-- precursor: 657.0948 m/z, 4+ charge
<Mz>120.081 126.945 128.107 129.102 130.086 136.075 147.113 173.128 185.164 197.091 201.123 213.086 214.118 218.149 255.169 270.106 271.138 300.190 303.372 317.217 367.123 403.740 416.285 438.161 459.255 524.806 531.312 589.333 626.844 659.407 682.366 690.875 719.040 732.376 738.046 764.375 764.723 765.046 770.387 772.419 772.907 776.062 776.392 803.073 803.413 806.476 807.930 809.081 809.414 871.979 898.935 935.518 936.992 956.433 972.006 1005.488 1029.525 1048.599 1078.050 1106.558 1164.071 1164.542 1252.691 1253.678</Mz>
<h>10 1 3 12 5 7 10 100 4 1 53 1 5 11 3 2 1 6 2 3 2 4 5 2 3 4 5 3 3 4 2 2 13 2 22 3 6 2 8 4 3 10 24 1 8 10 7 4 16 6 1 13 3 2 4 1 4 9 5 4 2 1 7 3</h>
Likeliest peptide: SLVNGPDAEKAYQGFLEFKDVVAK (confident)
Chemical formula: C120H185N29O37
Error: +0.6 ppm
Intensity explained: 87%
Backbone bonds with an ion: 20 of 23
Precursor neutral mass: 2624.350 Da
Stretches of unproven order: S1-L2, A8-E9, G14-F15
Marked peaks: [(120.081, "F immonium"), (129.102, "y1-H2O"), (130.086, "y1-NH3"), (136.075, "Y immonium"), (147.113, "y1"), (173.128, "a2"), (201.123, "b2"), (213.086, "internal PD"), (214.118, "internal VN"), (218.149, "y2"), (270.106, "internal GPD"), (271.138, "internal VNG"), (300.190, "b3"), (317.217, "y3"), (403.740, "y7²⁺"), (416.285, "y4"), (459.255, "y8-H2O²⁺"), (524.806, "y9²⁺"), (531.312, "y5"), (589.333, "y10-H2O²⁺"), (626.844, "y11²⁺"), (659.407, "y6"), (682.366, "y12-NH3²⁺"), (690.875, "y12²⁺"), (719.040, "y19³⁺"), (738.046, "y20³⁺"), (770.387, "b21³⁺"), (772.419, "y13²⁺"), (776.062, "y21³⁺"), (776.392, "y21³⁺ iso1"), (803.413, "b22³⁺"), (806.476, "y7"), (807.930, "y14²⁺"), (809.081, "y22³⁺"), (871.979, "y15²⁺"), (935.518, "y8"), (972.006, "y17²⁺"), (1029.525, "y18²⁺"), (1048.599, "y9"), (1078.050, "y19²⁺"), (1106.558, "y20²⁺"), (1252.691, "y11")]

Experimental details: Proteins were digested with trypsin. Fragmented using HCD.